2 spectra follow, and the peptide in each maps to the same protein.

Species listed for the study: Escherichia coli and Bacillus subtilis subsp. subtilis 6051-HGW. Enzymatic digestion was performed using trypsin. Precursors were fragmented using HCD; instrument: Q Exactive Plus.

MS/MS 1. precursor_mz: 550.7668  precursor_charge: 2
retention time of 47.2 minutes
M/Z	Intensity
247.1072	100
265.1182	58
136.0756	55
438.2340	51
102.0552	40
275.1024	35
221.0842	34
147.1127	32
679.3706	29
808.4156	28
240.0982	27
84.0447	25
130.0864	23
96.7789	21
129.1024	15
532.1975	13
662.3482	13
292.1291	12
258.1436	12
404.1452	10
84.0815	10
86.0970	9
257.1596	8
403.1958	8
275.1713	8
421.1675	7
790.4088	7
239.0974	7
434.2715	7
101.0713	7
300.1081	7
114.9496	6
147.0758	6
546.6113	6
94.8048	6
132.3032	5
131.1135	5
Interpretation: EYEQIYQK
Probability correct: 99%
What each peak is: E-H2O immonium (84.04), K-NH3 immonium (84.08), L/I immonium (86.10), Q immonium (101.07), a1 (102.06), y1-H2O (129.10), y1-NH3 (130.09), Y immonium (136.08), y1 (147.11), y2-H2O (257.16), y2-NH3 (258.14), a2 (265.12), b2-H2O (275.10), y2 (275.17), int YQ (292.13), b3-H2O (404.15), y3 (438.23), b4-H2O (532.20), y5-NH3 (662.35), y5 (679.37), y6-H2O (790.41), y6 (808.42)

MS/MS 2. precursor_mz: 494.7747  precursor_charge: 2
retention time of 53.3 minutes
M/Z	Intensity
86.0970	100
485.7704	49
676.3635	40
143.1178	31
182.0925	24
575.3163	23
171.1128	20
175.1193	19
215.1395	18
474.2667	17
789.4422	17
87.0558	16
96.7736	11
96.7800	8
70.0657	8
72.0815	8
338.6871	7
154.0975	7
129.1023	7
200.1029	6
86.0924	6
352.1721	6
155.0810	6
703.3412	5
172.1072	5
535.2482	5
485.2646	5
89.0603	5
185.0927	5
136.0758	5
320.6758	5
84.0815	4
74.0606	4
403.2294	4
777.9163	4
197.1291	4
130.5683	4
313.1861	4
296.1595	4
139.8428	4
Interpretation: QALTTALDR
Probability correct: 99%
What each peak is: T immonium (74.06), L/I immonium (86.10), a2 (172.11), y1 (175.12), b2-H2O (182.09), int LT-H2O (197.13), b2 (200.10), int LT (215.14), b3-NH3 (296.16), b3 (313.19), y6++ (338.69), y3 (403.23), y4 (474.27), precursor-H2O++ (485.77), y5 (575.32), y6 (676.36), y7 (789.44)

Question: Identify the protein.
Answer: Oligopeptide-binding protein AppA (appA, P42061, Bacillus subtilis).

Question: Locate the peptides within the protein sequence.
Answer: QALTTALDR (308-316), EYEQIYQK (492-499).

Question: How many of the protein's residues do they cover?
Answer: Coverage 3% (17/543 residues).